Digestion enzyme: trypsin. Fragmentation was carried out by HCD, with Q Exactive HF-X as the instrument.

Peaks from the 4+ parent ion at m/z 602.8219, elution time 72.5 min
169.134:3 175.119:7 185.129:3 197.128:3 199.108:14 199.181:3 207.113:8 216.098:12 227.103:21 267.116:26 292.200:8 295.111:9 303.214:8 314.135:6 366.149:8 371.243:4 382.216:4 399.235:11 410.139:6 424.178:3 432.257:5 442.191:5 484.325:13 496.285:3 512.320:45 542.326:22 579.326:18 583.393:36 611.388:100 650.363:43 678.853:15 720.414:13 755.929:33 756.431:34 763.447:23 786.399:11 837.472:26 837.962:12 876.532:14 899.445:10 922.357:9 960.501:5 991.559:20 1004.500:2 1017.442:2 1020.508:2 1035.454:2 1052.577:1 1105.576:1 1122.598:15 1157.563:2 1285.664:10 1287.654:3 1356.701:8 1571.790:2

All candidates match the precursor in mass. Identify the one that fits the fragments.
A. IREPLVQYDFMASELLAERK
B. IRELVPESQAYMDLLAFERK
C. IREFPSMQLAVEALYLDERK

B fits best. Matched b and y ions per candidate: 4 for A, 19 for B and 3 for C.

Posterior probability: 0.99
Identified fragments:
- int. VP-28, 169.134
- int. LA, 185.129
- int. VP, 197.128
- int. PE-28, 199.108
- int. SQ, 216.098
- int. PE, 227.103
- int. YM-28, 267.116
- int. YM, 295.111
- y2, 303.214
- int. PES, 314.135
- int. AYM, 366.149
- a3, 371.243
- b3, 399.235
- int. YMD, 410.139
- y3, 432.257
- int. PESQ, 442.191
- a4, 484.325
- y8(2+), 496.285
- b4, 512.320
- y4, 579.326
- a5, 583.393
- b5, 611.388
- y5, 650.363
- y11(2+), 678.853
- y6, 763.447
- y13(2+), 786.399
- y7, 876.532
- y15(2+), 899.445
- y8, 991.559
- b9, 1052.577
- y9-17, 1105.576
- y9, 1122.598
- y10, 1285.664
- y11, 1356.701
- y13, 1571.790